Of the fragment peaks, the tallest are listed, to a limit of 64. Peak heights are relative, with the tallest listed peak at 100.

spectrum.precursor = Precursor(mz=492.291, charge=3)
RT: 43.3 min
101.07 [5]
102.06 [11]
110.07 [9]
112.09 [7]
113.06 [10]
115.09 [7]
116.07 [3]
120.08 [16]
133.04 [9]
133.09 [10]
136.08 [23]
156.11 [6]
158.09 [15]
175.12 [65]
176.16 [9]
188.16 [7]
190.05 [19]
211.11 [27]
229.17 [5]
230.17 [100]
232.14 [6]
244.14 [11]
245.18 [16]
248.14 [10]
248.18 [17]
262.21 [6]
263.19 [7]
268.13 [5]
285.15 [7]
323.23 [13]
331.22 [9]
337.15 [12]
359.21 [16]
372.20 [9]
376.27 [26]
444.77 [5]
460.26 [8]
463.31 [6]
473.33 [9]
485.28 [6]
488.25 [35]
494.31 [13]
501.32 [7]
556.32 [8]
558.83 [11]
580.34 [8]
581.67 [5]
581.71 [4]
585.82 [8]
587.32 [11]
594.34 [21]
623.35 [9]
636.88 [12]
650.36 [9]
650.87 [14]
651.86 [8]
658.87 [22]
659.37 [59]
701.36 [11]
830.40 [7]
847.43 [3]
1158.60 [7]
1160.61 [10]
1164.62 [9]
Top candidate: [+229.1629]-EEVNEK[+229.1629]LR - 99%
Modifications: a TMT 6/10/11-plex tag on the N-terminus and a TMT 6/10/11-plex tag on K6
Molecular formula: C58[13C]8H113N15[15N]2O20
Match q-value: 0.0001
Species: Mus musculus
Measured neutral mass: 1473.851 Da
Labelled peaks: 230.17 (tag ion), 175.12 (y1), 488.25 (b2), 594.34 (b6^2+), 359.21 (b1), 158.09 (y1-NH3), 650.87 (b7^2+), 494.31 (y6^2+), 323.23 (y3^2+), 102.06 (Imm-E), 558.83 (y7^2+), 587.32 (b3), 701.36 (b4), 331.22 (a1), 460.26 (a2), 585.82 (b6-NH3^2+), 830.40 (b5), 112.09 (Imm-R-NH3), 444.77 (y5^2+)

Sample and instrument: The sample under study is from Mus musculus. Experimental condition: material: CD4+ T cell blasts; extract: streptavidin affinity purification; mixed: p110δ-AviTag vs control pull-down, unstimulated vs TCR-stimulated. The peptides result from digestion with trypsin. Data were collected with HCD fragmentation on Q Exactive Plus.